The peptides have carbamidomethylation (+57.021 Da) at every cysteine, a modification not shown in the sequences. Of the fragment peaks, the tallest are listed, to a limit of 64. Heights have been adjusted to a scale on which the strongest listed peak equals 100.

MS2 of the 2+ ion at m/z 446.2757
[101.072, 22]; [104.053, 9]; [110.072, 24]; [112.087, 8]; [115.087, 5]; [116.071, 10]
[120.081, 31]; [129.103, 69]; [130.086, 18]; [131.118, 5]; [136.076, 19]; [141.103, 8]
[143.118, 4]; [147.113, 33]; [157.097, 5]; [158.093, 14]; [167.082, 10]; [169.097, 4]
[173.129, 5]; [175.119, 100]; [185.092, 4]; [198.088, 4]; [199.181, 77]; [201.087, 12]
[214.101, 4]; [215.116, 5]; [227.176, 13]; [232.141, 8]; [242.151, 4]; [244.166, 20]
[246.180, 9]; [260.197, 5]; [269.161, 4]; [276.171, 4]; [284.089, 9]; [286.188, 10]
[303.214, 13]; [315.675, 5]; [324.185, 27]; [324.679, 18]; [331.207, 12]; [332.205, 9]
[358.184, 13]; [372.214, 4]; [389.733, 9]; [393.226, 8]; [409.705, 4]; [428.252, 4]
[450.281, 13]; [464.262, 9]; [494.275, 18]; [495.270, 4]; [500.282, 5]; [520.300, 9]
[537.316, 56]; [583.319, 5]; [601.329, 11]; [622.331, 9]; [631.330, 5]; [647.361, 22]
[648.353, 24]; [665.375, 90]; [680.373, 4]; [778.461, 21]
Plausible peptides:
1. LLQSFKR, probability 0.99
Modifications: none
Monoisotopic mass: 890.5338 Da
Explained intensity: 57%
Bond coverage: 6 of 6
Taxon: Neurospora crassa
Residues whose order the peaks leave open: none
Peak annotations: 101.072 = Imm-Q | 112.087 = Imm-R-NH3 | 120.081 = Imm-F | 158.093 = y1-NH3 | 175.119 = y1 | 199.181 = a2 | 227.176 = b2 | 242.151 = internal-LQ | 269.161 = y4(2+) | 276.171 = internal-FK | 286.188 = y2-NH3 | 303.214 = y2 | 324.185 = y5-H2O(2+) | 324.679 = y5-NH3(2+) | 389.733 = y6(2+) | 450.281 = y3 | 537.316 = y4 | 647.361 = y5-H2O | 648.353 = y5-NH3 | 665.375 = y5 | 778.461 = y6

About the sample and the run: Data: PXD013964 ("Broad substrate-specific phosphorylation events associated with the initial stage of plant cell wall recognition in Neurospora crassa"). The material is from Neurospora crassa. The sample: strain: FGSC 2489; genotype: wild type; medium: Vogel's salts, pre-grown on 2% sucrose; treatment: D-xylose; dose: 2 mM; time: 2 minute. The digestion used trypsin. Spectra were acquired on Q Exactive.